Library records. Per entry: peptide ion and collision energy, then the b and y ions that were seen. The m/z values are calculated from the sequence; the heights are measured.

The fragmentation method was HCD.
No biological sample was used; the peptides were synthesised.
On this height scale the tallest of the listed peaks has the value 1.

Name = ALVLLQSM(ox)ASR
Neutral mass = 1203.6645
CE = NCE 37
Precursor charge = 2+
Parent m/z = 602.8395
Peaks
	175.1190: 0.11 [y1]
	185.1284: 1.00 [b2]
	262.1510: 0.06 [y2]
	284.1969: 0.62 [b3]
	333.1881: 0.09 [y3]
	348.1607: 0.02 [y6²⁺]
	397.2809: 0.12 [b4]
	404.7027: 0.02 [y7²⁺]
	480.2235: 0.07 [y4]
	510.3650: 0.01 [b5]
	567.2555: 0.28 [y5]
	695.3141: 0.34 [y6]
	808.3982: 0.36 [y7]
	921.4822: 0.23 [y8]
	1020.5507: 0.08 [y9]
//

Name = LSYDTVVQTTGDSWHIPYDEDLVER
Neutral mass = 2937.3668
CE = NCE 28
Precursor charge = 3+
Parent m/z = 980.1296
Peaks
	175.1190: 0.06 [y1]
	201.1234: 0.19 [b2]
	304.1616: 0.02 [y2]
	403.2299: 0.02 [y3]
	479.2137: 0.18 [b4]
	516.3140: 0.10 [y4]
	568.2669: 0.05 [y9²⁺]
	580.2613: 0.10 [b5]
	624.8090: 0.03 [y10²⁺]
	631.3409: 0.02 [y5]
	679.3297: 0.11 [b6]
	693.3384: 0.05 [y11²⁺]
	760.3835: 0.14 [y6]
	778.3981: 0.04 [b7]
	829.8941: 0.06 [y13²⁺]
	845.8890: 0.02 [b15²⁺]
	875.4105: 0.04 [y7]
	902.4310: 0.02 [b16²⁺]
	906.4567: 0.02 [b8]
	915.9183: 0.08 [y15²⁺]
	966.4421: 0.16 [y16²⁺]
	1007.5044: 0.02 [b9]
	1016.9660: 0.32 [y17²⁺]
	1038.4739: 0.03 [y8]
	1080.9952: 0.28 [y18²⁺]
	1130.5294: 0.70 [y19²⁺]
	1135.5266: 1.00 [y9]
	1180.0637: 0.12 [y20²⁺]
	1230.5875: 0.14 [y21²⁺]
	1248.6107: 0.13 [y10]
	1280.6005: 0.02 [b12]
	1288.1010: 0.14 [y22²⁺]
	1369.6327: 0.08 [y23²⁺]
	1385.6696: 0.08 [y11]
	1413.1487: 0.03 [y24²⁺]
	1658.7809: 0.02 [y13]
//

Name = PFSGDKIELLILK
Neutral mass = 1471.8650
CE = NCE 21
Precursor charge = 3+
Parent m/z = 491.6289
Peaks
	147.1128: 0.08 [y1]
	245.1284: 0.18 [b2]
	260.1969: 0.05 [y2]
	316.6556: 0.02 [b6²⁺]
	332.1605: 0.02 [b3]
	373.1976: 0.08 [b7²⁺]
	373.2809: 0.03 [y3]
	389.1819: 0.01 [b4]
	421.2915: 0.09 [y7²⁺]
	437.7189: 0.04 [b8²⁺]
	485.3390: 0.06 [y8²⁺]
	486.3650: 0.03 [y4]
	494.2609: 0.04 [b9²⁺]
	504.2089: 0.06 [b5]
	542.8525: 0.01 [y9²⁺]
	550.8030: 0.10 [b10²⁺]
	571.3632: 0.05 [y10²⁺]
	599.4490: 0.08 [y5]
	607.3450: 0.10 [b11²⁺]
	614.8792: 1.00 [y11²⁺]
	632.3038: 0.11 [b6]
	663.8870: 0.01 [b12²⁺]
	688.4134: 0.47 [y12²⁺]
	728.4916: 0.15 [y6]
	745.3879: 0.01 [b7]
	841.5757: 0.03 [y7]
	874.4305: 0.01 [b8]
	987.5146: 0.01 [b9]
	1100.5986: 0.02 [b10]
	1213.6827: 0.01 [b11]
//

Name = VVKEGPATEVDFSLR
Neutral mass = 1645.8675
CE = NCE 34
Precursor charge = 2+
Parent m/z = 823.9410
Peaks
	175.1190: 0.24 [y1]
	199.1441: 0.13 [b2]
	288.2030: 0.05 [y2]
	327.2391: 0.06 [b3]
	375.2350: 0.09 [y3]
	456.2816: 0.34 [b4]
	513.3031: 0.09 [b5]
	522.3035: 0.80 [y4]
	567.7931: 0.04 [y10²⁺]
	596.3038: 0.02 [y11²⁺]
	637.3304: 0.12 [y5]
	660.8251: 0.01 [y12²⁺]
	681.3930: 0.01 [b7]
	724.8726: 0.49 [y13²⁺]
	736.3988: 0.18 [y6]
	774.4069: 0.06 [y14²⁺]
	865.4414: 0.15 [y7]
	911.4833: 0.01 [b9]
	966.4891: 0.21 [y8]
	1037.5262: 0.11 [y9]
	1125.5786: 0.01 [b11]
	1134.5790: 0.53 [y10]
	1191.6005: 1.00 [y11]
	1320.6431: 0.66 [y12]
	1448.7380: 0.17 [y13]
//

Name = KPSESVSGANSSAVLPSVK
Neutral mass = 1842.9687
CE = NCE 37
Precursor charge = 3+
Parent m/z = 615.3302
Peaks
	147.1128: 0.18 [y1]
	157.0972: 0.05 [b3²⁺]
	226.1550: 0.06 [b2]
	246.1812: 0.11 [y2]
	313.1870: 0.02 [b3]
	333.2133: 0.09 [y3]
	358.1847: 0.02 [b7²⁺]
	422.2140: 0.02 [b9²⁺]
	430.2660: 1.00 [y4]
	442.2296: 0.03 [b4]
	479.2354: 0.02 [b10²⁺]
	529.2617: 0.07 [b5]
	543.3501: 0.34 [y5]
	628.3301: 0.14 [b6]
	642.4185: 0.28 [y6]
	713.4556: 0.25 [y7]
	715.3621: 0.09 [b7]
	772.3835: 0.24 [b8]
	800.4876: 0.15 [y8]
	843.4207: 0.26 [b9]
	887.5197: 0.09 [y9]
	957.4636: 0.07 [b10]
	1044.4956: 0.03 [b11]
//

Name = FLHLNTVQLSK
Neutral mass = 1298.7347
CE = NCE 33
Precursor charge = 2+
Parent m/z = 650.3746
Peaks
	147.1128: 0.14 [y1]
	234.1448: 0.29 [y2]
	261.1598: 0.03 [b2]
	347.2289: 0.13 [y3]
	363.7003: 0.01 [b6²⁺]
	398.2187: 0.50 [b3]
	413.2345: 0.02 [b7²⁺]
	475.2875: 0.10 [y4]
	477.2638: 0.02 [b8²⁺]
	511.3027: 0.15 [b4]
	520.2984: 1.00 [y9²⁺]
	533.8058: 0.01 [b9²⁺]
	574.3559: 0.04 [y5]
	576.8404: 0.09 [y10²⁺]
	625.3456: 0.04 [b5]
	675.4036: 0.06 [y6]
	726.3933: 0.06 [b6]
	789.4465: 0.30 [y7]
	825.4617: 0.06 [b7]
	902.5306: 0.31 [y8]
	953.5203: 0.09 [b8]
	1039.5895: 0.12 [y9]
	1066.6044: 0.03 [b9]
	1152.6736: 0.01 [y10]
	1153.6365: 0.01 [b10]
//

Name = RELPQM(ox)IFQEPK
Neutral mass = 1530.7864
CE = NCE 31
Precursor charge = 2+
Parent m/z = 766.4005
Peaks
	147.1128: 0.09 [y1]
	244.1656: 1.00 [y2]
	286.1510: 0.04 [b2]
	373.2082: 0.04 [y3]
	386.1945: 0.10 [b6²⁺]
	399.2350: 0.14 [b3]
	442.7366: 0.05 [b7²⁺]
	501.2667: 0.05 [y4]
	516.2708: 0.04 [b8²⁺]
	580.3000: 0.02 [b9²⁺]
	624.3464: 0.07 [b5]
	644.8214: 0.04 [b10²⁺]
	648.3351: 0.09 [y5]
	693.3477: 0.01 [b11²⁺]
	761.4192: 0.03 [y6]
	771.3818: 0.09 [b6]
	884.4658: 0.15 [b7]
	1031.5343: 0.11 [b8]
	1133.5659: 0.03 [y9]
	1159.5929: 0.11 [b9]
	1288.6354: 0.37 [b10]
//

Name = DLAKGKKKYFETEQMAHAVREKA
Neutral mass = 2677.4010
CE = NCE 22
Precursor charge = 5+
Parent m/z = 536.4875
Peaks
	229.1183: 0.22 [b2]
	270.8242: 0.05 [y7³⁺]
	338.1834: 0.08 [y9³⁺]
	380.8696: 0.24 [y10³⁺]
	405.7327: 0.22 [y7²⁺]
	423.8838: 0.12 [y11³⁺]
	436.9152: 0.16 [b11³⁺]
	441.2512: 0.45 [y8²⁺]
	457.5663: 0.14 [y12³⁺]
	470.5977: 0.15 [b12³⁺]
	506.7715: 0.98 [y9²⁺]
	513.6119: 0.98 [b13³⁺]
	556.2982: 0.34 [b14³⁺]
	570.8008: 1.00 [y10²⁺]
	623.6573: 0.08 [b16³⁺]
	635.3221: 0.24 [y11²⁺]
	654.8691: 0.11 [b11²⁺]
	685.8459: 0.14 [y12²⁺]
	705.3930: 0.14 [b12²⁺]
	769.9143: 0.30 [b13²⁺]
	833.9436: 0.10 [b14²⁺]
//

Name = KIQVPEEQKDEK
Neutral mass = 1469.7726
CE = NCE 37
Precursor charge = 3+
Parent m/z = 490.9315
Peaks
	147.1128: 0.43 [y1]
	185.6261: 0.01 [b3²⁺]
	235.1603: 0.01 [b4²⁺]
	242.1863: 0.13 [b2]
	260.1423: 0.02 [y4²⁺]
	276.1554: 0.78 [y2]
	283.6867: 0.02 [b5²⁺]
	324.1716: 0.01 [y5²⁺]
	370.2449: 0.36 [b3]
	388.6929: 0.01 [y6²⁺]
	391.1823: 0.41 [y3]
	453.2142: 0.02 [y7²⁺]
	469.3133: 1.00 [b4]
	501.7405: 0.79 [y8²⁺]
	519.2773: 0.42 [y4]
	551.2748: 0.05 [y9²⁺]
	566.3661: 0.04 [b5]
	598.3195: 0.10 [b10²⁺]
	615.3041: 0.01 [y10²⁺]
	647.3359: 0.22 [y5]
	671.8461: 0.02 [y11²⁺]
	695.4086: 0.18 [b6]
	776.3785: 0.36 [y6]
	824.4512: 0.07 [b7]
	905.4211: 0.24 [y7]
	952.5098: 0.04 [b8]
	1002.4738: 0.96 [y8]
	1101.5422: 0.10 [y9]
//

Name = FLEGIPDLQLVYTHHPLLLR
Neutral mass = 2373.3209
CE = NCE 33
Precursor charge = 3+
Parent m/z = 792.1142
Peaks
	175.1190: 0.13 [y1]
	261.1598: 0.49 [b2]
	288.2030: 0.06 [y2]
	390.2024: 0.09 [b3]
	401.2871: 0.03 [y3]
	447.2238: 0.33 [b4]
	560.3079: 0.05 [b5]
	575.3300: 0.05 [y9²⁺]
	611.4239: 0.47 [y5]
	624.8642: 0.03 [y10²⁺]
	681.4062: 0.05 [y11²⁺]
	745.4355: 0.04 [y12²⁺]
	748.4828: 0.28 [y6]
	801.9775: 0.17 [y13²⁺]
	859.4910: 0.05 [y14²⁺]
	885.5417: 0.18 [y7]
	908.0174: 1.00 [y15²⁺]
	964.5594: 0.04 [y16²⁺]
	986.5894: 0.22 [y8]
	993.0702: 0.07 [y17²⁺]
	1057.5914: 0.13 [y18²⁺]
	1149.6527: 0.39 [y9]
	1248.7212: 0.21 [y10]
	1361.8052: 0.14 [y11]
	1489.8638: 0.05 [y12]
//

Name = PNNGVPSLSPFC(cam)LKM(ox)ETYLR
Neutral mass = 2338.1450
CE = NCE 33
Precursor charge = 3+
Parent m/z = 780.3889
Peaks
	175.1190: 0.37 [y1]
	212.1030: 0.57 [b2]
	288.2030: 0.02 [y2]
	326.1459: 0.25 [b3]
	383.1674: 0.57 [b4]
	451.2664: 0.02 [y3]
	482.2358: 0.33 [b5]
	552.3140: 0.15 [y4]
	615.3045: 0.07 [y9²⁺]
	681.3566: 0.11 [y5]
	737.3651: 0.45 [y11²⁺]
	780.8811: 0.41 [y12²⁺]
	828.3920: 0.16 [y6]
	837.4231: 0.07 [y13²⁺]
	880.9391: 0.09 [y14²⁺]
	929.4655: 1.00 [y15²⁺]
	956.4870: 0.18 [y7]
	978.9997: 0.04 [y16²⁺]
	1069.5710: 0.08 [y8]
	1229.6017: 0.06 [y9]
	1376.6702: 0.06 [y10]
	1473.7229: 0.20 [y11]
	1560.7549: 0.03 [y12]
//

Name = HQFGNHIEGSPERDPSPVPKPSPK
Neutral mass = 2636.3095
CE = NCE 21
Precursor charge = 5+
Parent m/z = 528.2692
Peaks
	147.1128: 0.02 [y1]
	244.1656: 0.02 [y2]
	266.1248: 0.08 [b2]
	327.2027: 0.30 [y6²⁺]
	361.1619: 0.27 [b6²⁺]
	417.7039: 0.24 [b7²⁺]
	425.2633: 0.04 [y8²⁺]
	428.2504: 0.11 [y4]
	435.5822: 0.04 [y12³⁺]
	482.2252: 0.07 [b8²⁺]
	497.2359: 0.04 [b13³⁺]
	510.9473: 0.03 [y14³⁺]
	535.5782: 0.18 [b14³⁺]
	554.2520: 0.06 [b10²⁺]
	556.3453: 0.01 [y5]
	558.9651: 0.09 [y16³⁺]
	567.9291: 0.02 [b15³⁺]
	584.2576: 0.04 [b5]
	596.9398: 1.00 [b16³⁺]
	601.9794: 0.53 [y17³⁺]
	629.2907: 0.05 [b17³⁺]
	639.6741: 0.23 [y18³⁺]
	653.3981: 0.49 [y6]
	662.3135: 0.29 [b18³⁺]
	721.3165: 0.06 [b6]
	894.9061: 0.01 [b16²⁺]
//

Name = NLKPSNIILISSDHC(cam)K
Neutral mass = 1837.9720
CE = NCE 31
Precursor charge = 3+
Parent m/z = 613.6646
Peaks
	147.1128: 0.09 [y1]
	228.1343: 0.11 [b2]
	307.1435: 0.12 [y2]
	327.6821: 0.06 [b6²⁺]
	356.2292: 0.05 [b3]
	367.1503: 0.09 [y6²⁺]
	384.2242: 0.22 [b7²⁺]
	423.6924: 0.10 [y7²⁺]
	440.7662: 0.19 [b8²⁺]
	444.2024: 0.19 [y3]
	480.2344: 0.08 [y8²⁺]
	497.3082: 0.06 [b9²⁺]
	536.7764: 0.02 [y9²⁺]
	540.3140: 0.09 [b5]
	559.2293: 0.08 [y4]
	646.2614: 0.19 [y5]
	654.3569: 0.61 [b6]
	733.2933: 0.90 [y6]
	742.3823: 0.22 [y13²⁺]
	767.4410: 1.00 [b7]
	806.4298: 0.14 [y14²⁺]
	846.3774: 0.75 [y7]
	880.5251: 0.34 [b8]
	959.4615: 0.74 [y8]
	993.6091: 0.17 [b9]
	1072.5455: 0.15 [y9]
//